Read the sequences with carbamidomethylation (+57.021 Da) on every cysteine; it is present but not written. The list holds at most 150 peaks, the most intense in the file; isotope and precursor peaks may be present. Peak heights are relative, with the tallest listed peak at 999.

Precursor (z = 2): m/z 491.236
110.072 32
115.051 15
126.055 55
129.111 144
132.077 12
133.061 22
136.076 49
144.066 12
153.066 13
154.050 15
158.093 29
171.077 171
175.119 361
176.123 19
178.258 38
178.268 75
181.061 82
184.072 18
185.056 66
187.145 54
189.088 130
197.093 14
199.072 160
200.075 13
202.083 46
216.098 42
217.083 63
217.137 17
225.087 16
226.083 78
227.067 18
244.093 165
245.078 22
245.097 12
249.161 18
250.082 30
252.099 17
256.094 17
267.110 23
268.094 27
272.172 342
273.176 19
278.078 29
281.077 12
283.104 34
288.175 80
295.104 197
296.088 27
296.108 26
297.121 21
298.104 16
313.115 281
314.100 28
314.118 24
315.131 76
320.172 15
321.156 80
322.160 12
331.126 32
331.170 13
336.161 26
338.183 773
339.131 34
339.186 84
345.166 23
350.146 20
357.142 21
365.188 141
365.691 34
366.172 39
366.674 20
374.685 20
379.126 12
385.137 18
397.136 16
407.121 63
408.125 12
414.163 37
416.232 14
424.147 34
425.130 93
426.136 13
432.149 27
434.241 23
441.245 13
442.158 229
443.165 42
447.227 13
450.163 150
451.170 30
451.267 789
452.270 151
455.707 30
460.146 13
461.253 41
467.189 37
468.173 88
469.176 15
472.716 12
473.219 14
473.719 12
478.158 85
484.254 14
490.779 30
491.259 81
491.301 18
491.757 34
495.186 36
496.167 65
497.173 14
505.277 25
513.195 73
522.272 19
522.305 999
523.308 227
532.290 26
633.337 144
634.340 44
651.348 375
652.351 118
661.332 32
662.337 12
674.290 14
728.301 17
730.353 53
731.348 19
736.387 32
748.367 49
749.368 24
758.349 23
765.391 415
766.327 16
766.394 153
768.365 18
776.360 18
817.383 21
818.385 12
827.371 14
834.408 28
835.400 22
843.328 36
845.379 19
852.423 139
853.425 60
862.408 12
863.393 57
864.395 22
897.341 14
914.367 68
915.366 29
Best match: ESNEALYR [0.99]
Modifications: none
Intensity explained: 63%
Cleavages seen: 7 of 7
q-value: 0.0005
Protein: histidine kinase (RHE_CH02326, Q2K7T0)
Protein's organism: Rhizobium etli
What each peak is:
136.076 Imm-Y
158.093 y(1)-NH3
175.119 y(1)
176.123 y(1) 13C
184.072 int SN-H2O
189.088 a(2)
199.072 b(2)-H2O
200.075 b(2)-H2O 13C
202.083 int SN
216.098 int NE-CO
217.083 b(2)
226.083 int NE-H2O
244.093 int NE
245.097 int NE 13C
297.121 int NEA-H2O
313.115 b(3)-H2O
314.100 b(3)-NH3
314.118 b(3)-H2O 13C
315.131 int NEA
320.172 y(2)-H2O
321.156 y(2)-NH3
322.160 y(2)-NH3 13C
331.126 b(3)
338.183 y(2)
339.186 y(2) 13C
374.685 y(6)-NH3++
434.241 y(3)-NH3
442.158 b(4)-H2O
443.165 b(4)-H2O 13C
451.267 y(3)
452.270 y(3) 13C
505.277 y(4)-NH3
513.195 b(5)-H2O
522.305 y(4)
523.308 y(4) 13C
633.337 y(5)-H2O
634.340 y(5)-H2O 13C
651.348 y(5)
652.351 y(5) 13C
748.367 y(6)-NH3
749.368 y(6)-NH3 13C
765.391 y(6)
766.394 y(6) 13C
834.408 y(7)-H2O
835.400 y(7)-NH3
852.423 y(7)
853.425 y(7) 13C

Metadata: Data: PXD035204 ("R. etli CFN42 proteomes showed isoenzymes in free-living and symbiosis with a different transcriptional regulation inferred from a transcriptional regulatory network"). The biological material was derived from Rhizobium etli CFN 42. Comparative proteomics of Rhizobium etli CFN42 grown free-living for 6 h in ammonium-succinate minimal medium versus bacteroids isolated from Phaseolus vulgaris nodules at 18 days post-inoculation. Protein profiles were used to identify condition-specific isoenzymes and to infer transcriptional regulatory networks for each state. Sample conditions: strain: CFN42; material: free-living cells; setting: free-living culture; time: 6 h growth; medium: minimal medium with ammonium chloride and succinate. The proteins were cleaved with trypsin. The measurements used LTQ as the mass spectrometer and HCD for fragmentation.